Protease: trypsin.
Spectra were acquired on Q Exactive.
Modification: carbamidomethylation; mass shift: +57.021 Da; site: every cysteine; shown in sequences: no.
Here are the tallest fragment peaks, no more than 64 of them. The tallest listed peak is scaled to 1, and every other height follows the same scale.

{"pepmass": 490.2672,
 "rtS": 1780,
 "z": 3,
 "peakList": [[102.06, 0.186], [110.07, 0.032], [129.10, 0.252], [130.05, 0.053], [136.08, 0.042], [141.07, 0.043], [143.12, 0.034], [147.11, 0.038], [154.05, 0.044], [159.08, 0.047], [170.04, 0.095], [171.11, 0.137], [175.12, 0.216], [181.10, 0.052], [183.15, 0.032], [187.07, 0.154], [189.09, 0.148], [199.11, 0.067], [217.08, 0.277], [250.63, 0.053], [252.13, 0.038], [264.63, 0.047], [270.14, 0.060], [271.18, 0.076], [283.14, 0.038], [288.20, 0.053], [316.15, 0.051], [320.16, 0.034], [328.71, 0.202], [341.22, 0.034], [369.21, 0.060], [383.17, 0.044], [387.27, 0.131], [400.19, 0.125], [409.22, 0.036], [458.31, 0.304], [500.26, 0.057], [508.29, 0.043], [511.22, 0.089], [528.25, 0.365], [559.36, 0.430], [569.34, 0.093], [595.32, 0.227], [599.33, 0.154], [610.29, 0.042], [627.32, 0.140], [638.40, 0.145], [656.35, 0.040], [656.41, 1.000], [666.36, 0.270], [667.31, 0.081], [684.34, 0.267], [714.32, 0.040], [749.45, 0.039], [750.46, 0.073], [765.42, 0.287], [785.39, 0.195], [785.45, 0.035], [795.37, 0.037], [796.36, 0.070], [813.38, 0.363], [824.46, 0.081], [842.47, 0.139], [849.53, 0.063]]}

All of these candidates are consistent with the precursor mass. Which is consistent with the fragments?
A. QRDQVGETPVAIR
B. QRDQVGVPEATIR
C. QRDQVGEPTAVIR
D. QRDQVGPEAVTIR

Option: C; peptide: QRDQVGEPTAVIR. Count of matched b and y ions: 13 for A, 9 for B, 15 for C and 10 for D.

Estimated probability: 99%
Peak annotations: 175.12: y1 +R | 288.20: y2 +I | 387.27: y3 +V | 458.31: y4 +A | 559.36: y5 +T | 656.41: y6 +P | 328.71: y6^2 | 785.45: y7 +E | 842.47: y8 +G | 400.19: b3 +QRD | 528.25: b4 +Q | 264.63: b4^2 | 627.32: b5 +V | 684.34: b6 +G | 813.38: b7 +E | 271.18: y2-17 | 638.40: y6-18 | 824.46: y8-18 | 383.17: b3-17 | 511.22: b4-17 | 610.29: b5-17 | 667.31: b6-17 | 795.37: b7-18 | 796.36: b7-17 | 500.26: a4 | 599.33: a5 | 656.35: a6 | 785.39: a7 | 143.12: internal-AV-28 | 159.08: internal-GE-28 | 171.11: internal-AV | 181.10: internal-PT-18 | 187.07: internal-GE | 199.11: internal-PT | 252.13: internal-PTA-18 | 270.14: internal-PTA | 369.21: internal-PTAV | 102.06: imm E